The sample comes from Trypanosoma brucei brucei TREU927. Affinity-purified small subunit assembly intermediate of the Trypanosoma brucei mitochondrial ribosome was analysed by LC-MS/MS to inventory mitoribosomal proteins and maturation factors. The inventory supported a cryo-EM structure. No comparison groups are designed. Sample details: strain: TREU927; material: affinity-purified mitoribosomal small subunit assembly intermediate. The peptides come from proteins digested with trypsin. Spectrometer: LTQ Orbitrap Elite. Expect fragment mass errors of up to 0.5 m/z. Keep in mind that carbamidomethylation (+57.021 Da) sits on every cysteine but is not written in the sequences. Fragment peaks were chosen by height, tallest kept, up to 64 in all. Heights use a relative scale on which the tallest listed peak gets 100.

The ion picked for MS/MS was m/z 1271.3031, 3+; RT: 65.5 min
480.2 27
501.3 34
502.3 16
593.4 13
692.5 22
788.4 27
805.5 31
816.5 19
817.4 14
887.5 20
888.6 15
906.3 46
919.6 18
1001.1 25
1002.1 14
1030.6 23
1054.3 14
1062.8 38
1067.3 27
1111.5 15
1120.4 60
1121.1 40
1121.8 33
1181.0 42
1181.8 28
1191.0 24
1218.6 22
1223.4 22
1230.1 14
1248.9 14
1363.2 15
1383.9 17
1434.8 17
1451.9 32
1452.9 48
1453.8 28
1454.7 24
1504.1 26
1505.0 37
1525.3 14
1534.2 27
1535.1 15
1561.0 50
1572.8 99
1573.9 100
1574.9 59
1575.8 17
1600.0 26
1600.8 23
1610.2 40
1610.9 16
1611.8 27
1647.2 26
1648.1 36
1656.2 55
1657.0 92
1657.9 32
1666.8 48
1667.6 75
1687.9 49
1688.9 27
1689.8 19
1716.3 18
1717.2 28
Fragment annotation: 480.2 = b4; 501.3 = y4; 593.4 = b5; 692.5 = b6; 788.4 = b7-NH3; 805.5 = b7; 816.5 = y7; 887.5 = y8; 906.3 = b16^2; 919.6 = b8; 1030.6 = b9-NH3; 1062.8 = b19^2; 1067.3 = y19^2; 1120.4 = b20^2; 1181.0 = y21^2; 1218.6 = y11; 1363.2 = b24^2; 1434.8 = b13-NH3; 1451.9 = b13; 1504.1 = y27^2; 1525.3 = b28-H2O^2; 1534.2 = b28^2; 1561.0 = y28^2; 1600.0 = b29^2; 1610.2 = y29^2; 1656.2 = b30^2; 1666.8 = y30^2; 1716.3 = y31^2
Sequence: NEHVIVINKPHGLPMMPTDDPQ[Deamidated]EMSIAAMLPAWK (prob. 0.40) / NEHVIVIN[Deamidated]KPHGLPMMPTDDPQEMSIAAMLPAWK (prob. 0.25)
Too few site-determining ions to place the modification firmly.
Neutral mass: 3810.887 Da